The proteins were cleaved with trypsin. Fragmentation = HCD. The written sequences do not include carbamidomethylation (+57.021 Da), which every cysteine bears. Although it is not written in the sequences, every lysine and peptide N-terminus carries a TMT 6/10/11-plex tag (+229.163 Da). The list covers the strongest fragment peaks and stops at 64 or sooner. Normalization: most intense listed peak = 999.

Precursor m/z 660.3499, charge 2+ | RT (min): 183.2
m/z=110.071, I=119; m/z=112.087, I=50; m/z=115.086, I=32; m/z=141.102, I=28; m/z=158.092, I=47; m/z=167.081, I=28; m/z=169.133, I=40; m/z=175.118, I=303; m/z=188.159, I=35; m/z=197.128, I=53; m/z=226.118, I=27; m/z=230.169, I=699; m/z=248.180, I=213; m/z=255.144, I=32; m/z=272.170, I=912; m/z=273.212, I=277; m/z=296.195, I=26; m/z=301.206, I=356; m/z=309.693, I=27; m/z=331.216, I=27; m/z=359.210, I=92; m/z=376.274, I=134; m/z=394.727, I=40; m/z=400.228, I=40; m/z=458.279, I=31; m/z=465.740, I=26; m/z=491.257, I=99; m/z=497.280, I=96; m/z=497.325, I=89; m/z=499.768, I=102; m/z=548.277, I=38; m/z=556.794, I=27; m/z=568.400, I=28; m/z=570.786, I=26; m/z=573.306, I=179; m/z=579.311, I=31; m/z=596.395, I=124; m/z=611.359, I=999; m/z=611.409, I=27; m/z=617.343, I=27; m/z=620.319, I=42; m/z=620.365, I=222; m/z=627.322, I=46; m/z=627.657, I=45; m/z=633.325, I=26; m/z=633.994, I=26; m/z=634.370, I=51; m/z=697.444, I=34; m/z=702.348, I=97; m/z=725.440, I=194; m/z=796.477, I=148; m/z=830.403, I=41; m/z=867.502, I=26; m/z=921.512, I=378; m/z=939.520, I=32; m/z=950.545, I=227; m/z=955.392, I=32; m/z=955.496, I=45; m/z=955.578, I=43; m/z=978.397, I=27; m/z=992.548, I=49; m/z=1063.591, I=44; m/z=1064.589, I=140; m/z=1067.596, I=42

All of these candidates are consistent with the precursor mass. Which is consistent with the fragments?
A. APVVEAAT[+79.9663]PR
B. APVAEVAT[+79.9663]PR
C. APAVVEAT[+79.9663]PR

A
How many b and y ions does each candidate match? 8 for A, 6 for B and 5 for C.

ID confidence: 99%
Explained peaks: 175.12 (y(1)) | 272.17 (y(2)) | 301.21 (b(1)) | 497.33 (b(3)) | 596.40 (b(4)) | 725.44 (b(5)) | 796.48 (b(6)) | 867.50 (b(7)) | 158.09 (y(1)-NH3) | 255.14 (y(2)-NH3) | 497.28 (y(5)-H3PO4) | 921.51 (y(9)-H3PO4) | 950.55 (b(8)-H3PO4) | 273.21 (a(1)) | 568.40 (a(4)) | 697.44 (a(5)) | 611.36 (p-H3PO4++) | 169.13 (int. PV-CO) | 197.13 (int. PV) | 296.20 (int. PVV) | 112.09 (immonium R-NH3) | 230.17 (intact tag)